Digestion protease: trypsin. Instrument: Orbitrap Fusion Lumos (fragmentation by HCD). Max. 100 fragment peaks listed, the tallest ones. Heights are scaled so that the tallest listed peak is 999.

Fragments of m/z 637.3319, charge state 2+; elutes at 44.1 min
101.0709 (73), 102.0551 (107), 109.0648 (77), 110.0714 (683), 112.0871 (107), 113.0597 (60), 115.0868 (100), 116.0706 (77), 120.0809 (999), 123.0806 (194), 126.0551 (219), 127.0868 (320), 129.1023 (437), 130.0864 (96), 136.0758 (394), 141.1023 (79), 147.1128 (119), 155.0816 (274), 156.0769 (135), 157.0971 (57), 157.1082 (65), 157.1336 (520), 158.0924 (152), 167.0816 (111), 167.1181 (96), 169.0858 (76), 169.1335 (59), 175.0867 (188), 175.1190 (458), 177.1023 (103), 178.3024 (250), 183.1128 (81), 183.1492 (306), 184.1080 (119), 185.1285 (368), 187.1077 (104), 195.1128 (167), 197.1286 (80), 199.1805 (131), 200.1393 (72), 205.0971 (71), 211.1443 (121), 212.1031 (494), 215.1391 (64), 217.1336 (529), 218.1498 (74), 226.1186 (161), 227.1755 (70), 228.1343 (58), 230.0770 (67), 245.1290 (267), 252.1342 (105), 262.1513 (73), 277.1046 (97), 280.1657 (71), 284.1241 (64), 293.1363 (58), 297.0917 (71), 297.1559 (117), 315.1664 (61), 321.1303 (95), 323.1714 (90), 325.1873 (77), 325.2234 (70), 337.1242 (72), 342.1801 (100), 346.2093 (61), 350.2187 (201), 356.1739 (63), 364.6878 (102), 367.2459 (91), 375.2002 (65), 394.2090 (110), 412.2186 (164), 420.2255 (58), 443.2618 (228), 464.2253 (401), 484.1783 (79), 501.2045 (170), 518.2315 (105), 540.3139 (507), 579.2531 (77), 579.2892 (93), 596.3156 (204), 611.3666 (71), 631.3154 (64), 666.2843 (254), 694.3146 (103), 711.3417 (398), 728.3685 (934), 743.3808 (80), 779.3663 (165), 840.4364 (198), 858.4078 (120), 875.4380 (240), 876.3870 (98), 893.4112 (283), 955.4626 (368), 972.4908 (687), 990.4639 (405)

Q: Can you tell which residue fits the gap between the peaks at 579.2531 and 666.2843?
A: The residue mass of serine (S) is 87.0320, which matches the gap of 87.0312.

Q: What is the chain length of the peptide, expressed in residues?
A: It contains 11 residues.

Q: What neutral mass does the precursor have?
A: Applying (m/z − 1.00728) × 2 yields 1272.649 Da.

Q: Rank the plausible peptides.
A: {"ALVPNISDW(ox)SR": 0.90}

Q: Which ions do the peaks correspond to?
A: 112.0871 (Imm-R-NH3), 157.1082 (y1-H2O), 157.1336 (a2), 158.0924 (y1-NH3), 167.1181 (b2-H2O), 175.1190 (y1), 185.1285 (b2), 262.1513 (y2), 464.2253 (y3), 579.2531 (y4), 666.2843 (y5), 779.3663 (y6), 876.3870 (y7-NH3), 893.4112 (y7), 990.4639 (y8)

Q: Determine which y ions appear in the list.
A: y1, y2, y3, y4, y5, y6, y7 and y8.

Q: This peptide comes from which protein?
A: Triosephosphate isomerase (A0A1L5YRA2), residues 149 to 159 (not unique: other genes encoding it, 1).

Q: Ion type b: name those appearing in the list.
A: b2.

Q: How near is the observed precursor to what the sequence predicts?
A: From the calculated m/z, 637.3304, an error of +2.4 ppm follows.